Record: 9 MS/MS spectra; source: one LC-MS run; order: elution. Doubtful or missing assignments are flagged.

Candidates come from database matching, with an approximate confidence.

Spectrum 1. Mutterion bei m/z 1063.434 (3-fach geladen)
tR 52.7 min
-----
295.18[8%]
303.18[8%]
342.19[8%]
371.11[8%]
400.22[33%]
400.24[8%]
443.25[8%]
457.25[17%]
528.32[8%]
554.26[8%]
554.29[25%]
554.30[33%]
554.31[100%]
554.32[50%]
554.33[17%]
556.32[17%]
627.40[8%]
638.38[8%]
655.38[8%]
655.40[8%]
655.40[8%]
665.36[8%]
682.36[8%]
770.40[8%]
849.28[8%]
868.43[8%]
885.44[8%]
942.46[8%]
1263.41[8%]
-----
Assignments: 303.18: y3 +AGR, 457.25: y5 +GP, 554.31: y6 +P, 682.36: y7 +Q, 342.19: b4, 556.32: b6 +TL, 655.38: b7 +V, 885.44: b9 +DD, 942.46: b10 +G
Leading candidate: RGGATLVDDGDDDT[Phospho]DGDYDDDQDQPGPAGR
Reliability: tentative, 55%
Alternatives: RGGATLVDDGDDDTDGDY[Phospho]DDDQDQPGPAGR (doubtful, 30%)

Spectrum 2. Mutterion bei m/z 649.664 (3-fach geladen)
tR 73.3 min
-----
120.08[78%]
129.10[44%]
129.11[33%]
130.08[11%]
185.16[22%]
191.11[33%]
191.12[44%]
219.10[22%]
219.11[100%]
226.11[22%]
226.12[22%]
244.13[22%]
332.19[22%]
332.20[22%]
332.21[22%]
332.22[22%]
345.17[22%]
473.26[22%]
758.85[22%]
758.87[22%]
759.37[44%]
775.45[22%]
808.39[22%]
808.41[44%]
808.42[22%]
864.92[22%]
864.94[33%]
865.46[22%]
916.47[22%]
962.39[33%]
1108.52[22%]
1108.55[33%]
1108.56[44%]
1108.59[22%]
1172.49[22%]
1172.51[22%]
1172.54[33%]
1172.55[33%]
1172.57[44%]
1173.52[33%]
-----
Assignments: 962.39: y8, 1172.54: y10 +PL, 758.85: y13++ +TDK, 808.39: y14++ +V, 864.92: y15++ +I, 219.11: b2 +AF, 332.20: b3 +I, 244.13: y2-H2O, 191.12: a2
Leading candidate: AFIVTDKPLFDM[Oxidation]GYADK
Reliability: fairly confident, 90%
Mods: oxidation on M12
Calculated mass: 1945.9496 Da
Intensity explained: 26%
Order not fixed by the main ion series: A1-F2, T5-K7, P8-L9, F10-K17

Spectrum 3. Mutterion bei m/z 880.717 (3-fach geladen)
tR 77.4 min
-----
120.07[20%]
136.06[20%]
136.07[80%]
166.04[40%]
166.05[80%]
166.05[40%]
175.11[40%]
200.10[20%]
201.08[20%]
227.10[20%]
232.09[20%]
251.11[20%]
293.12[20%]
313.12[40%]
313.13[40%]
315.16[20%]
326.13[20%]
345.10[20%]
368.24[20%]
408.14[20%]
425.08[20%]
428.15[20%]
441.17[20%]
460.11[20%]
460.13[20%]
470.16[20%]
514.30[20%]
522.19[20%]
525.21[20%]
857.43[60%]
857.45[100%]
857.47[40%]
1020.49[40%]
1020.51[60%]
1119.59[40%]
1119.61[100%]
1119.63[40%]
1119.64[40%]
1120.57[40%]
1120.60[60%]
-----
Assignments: 166.05: y1 +M[Oxidation], 313.13: y2 +F, 428.15: y3 +D, 514.30: b6, 857.43: b9 +LDD, 1020.49: b10 +Y, 1119.59: b11 +V
Leading candidate: KGLSAGLDDYVYEDNLDNDDDFM[Oxidation]
Reliability: fairly confident, 90%
Mods: oxidation on M23
Calculated mass: 2639.0857 Da
Intensity explained: 18%
Order not fixed by the main ion series: K1-G6, L7-D9, Y12-D20

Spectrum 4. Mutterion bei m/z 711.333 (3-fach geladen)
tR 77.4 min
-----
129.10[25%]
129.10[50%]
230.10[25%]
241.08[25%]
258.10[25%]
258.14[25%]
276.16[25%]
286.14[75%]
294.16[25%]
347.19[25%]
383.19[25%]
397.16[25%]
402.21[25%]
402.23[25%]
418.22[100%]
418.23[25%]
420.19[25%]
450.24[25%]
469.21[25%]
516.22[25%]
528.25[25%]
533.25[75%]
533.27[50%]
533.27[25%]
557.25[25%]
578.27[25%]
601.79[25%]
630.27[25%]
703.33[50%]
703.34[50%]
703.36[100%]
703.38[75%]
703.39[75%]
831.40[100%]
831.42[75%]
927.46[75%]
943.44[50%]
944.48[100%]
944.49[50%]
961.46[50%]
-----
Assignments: 276.16: y2 +EK, 347.19: y3 +A, 418.23: y4 +A, 533.25: y5 +D, 703.36: y7 +GL, 961.46: y9 +EE, 578.27: b5, 129.10: y1-H2O, 516.22: y5-NH3, 943.44: y9-H2O, 831.40: b8-H3PO4, 944.48: b9-H3PO4, 601.79: b11-H3PO4++, 286.14: int GDL
Leading candidate: KNYGDLS[Phospho]ALEEEGLDAAEK
Reliability: confident, 99%
Mods: phosphorylation on S7
Calculated mass: 2130.9358 Da
Intensity explained: 42%
Order not fixed by the main ion series: K1-D5, L6-E10, G13-L14, E18-K19

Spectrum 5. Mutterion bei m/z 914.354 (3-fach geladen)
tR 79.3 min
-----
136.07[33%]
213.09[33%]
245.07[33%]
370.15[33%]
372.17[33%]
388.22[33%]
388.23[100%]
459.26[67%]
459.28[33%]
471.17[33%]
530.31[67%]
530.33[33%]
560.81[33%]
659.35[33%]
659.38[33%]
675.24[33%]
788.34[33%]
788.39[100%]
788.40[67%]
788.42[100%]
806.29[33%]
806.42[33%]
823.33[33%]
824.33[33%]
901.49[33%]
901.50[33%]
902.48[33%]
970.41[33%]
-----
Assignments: 388.23: y4, 459.26: y5 +A, 530.31: y6 +A, 659.35: y7 +E, 788.39: y8 +E, 788.34: y15-H3PO4++, 370.15: b4-H3PO4
Leading candidate: GGWS[Phospho]DGEGNGAPDYDS[Phospho]DIEEAAAAAR
Reliability: leaning, 80%
Alternatives: GGWSDGEGNGAPDY[Phospho]DS[Phospho]DIEEAAAAAR (doubtful, 10%)

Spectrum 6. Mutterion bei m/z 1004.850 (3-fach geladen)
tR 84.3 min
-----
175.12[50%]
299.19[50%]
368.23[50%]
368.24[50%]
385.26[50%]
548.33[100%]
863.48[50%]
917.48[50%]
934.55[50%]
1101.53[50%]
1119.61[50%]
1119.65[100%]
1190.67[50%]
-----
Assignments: 175.12: y1 +R, 385.26: y3 +PL, 863.48: y7, 934.55: y8 +A, 1119.61: y10 +NA, 1190.67: y11 +A, 368.23: y3-NH3
Leading candidate: LSGDGTSGTFASGDTVNIAAANAATLTYPLR
Reliability: tentative, 60%

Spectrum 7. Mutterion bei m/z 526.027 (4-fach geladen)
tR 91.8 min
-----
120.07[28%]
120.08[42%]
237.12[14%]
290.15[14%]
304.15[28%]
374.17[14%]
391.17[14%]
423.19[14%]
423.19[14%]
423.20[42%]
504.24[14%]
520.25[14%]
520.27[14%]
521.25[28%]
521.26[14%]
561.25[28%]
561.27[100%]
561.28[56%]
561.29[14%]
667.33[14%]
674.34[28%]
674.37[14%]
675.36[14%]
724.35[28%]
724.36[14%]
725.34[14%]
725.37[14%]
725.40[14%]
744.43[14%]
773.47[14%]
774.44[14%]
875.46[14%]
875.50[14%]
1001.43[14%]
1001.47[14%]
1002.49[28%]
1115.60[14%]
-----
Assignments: 504.24: y4, 561.27: y5 +G, 674.34: y6 +L, 423.20: b4, 520.25: b5 +P, 724.35: b7 +FG, 1001.43: b9 +YN
Leading candidate: HVADPFGYNLLTVLGAEER
Reliability: fairly confident, 90%
Mods: none
Calculated mass: 2100.0640 Da
Intensity explained: 30%
Order not fixed by the main ion series: H1-D4, F6-G7, Y8-N9, L10-V13, A16-R19

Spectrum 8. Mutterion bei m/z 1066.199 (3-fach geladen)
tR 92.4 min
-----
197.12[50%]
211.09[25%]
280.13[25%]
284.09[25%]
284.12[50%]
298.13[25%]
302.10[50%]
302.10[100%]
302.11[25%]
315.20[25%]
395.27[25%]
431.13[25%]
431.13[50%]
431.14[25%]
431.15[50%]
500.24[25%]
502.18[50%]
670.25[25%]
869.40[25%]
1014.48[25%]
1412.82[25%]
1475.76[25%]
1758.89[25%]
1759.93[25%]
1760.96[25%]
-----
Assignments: 1475.76: y13, 1758.89: y16 +PGE, 302.10: b3 +[Acetyl]-SDG, 431.14: b4 +E, 502.18: b5 +A, 284.09: b3-H2O, 395.27: int PVVV
Leading candidate: [Acetyl]-SDGEAAPVVVEEAAAPGEPMDINTAVQM[Oxidation]VLK
Reliability: tentative, 40%
Alternatives: [Acetyl]-SDGEAAPVVVEEAAAPGEPM[Oxidation]DINTAVQMVLK (doubtful, 20%)

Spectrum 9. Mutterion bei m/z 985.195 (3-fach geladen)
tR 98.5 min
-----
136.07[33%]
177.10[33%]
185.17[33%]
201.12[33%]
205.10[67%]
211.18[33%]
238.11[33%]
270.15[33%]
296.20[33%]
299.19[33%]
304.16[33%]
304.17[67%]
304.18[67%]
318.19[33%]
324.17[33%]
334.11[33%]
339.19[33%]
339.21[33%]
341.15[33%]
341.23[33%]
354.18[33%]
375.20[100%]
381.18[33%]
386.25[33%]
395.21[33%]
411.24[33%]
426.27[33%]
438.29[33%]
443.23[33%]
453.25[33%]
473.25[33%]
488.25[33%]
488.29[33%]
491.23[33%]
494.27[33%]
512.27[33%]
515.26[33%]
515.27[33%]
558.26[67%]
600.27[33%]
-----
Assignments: 558.26: y4, 205.10: b2 +GF, 304.16: b3 +V, 375.20: b4 +A, 177.10: a2, 136.07: immonium Y
Leading candidate: GFVALETPAVAVLNVEGM[Oxidation]VAANLLM[Oxidation]YTK
Reliability: tentative, 60%

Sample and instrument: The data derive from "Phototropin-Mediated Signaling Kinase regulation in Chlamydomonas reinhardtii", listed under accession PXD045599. The sample derives from Chlamydomonas reinhardtii. Proteolytic enzyme: trypsin. The mass spectrometer was TripleTOF 5600.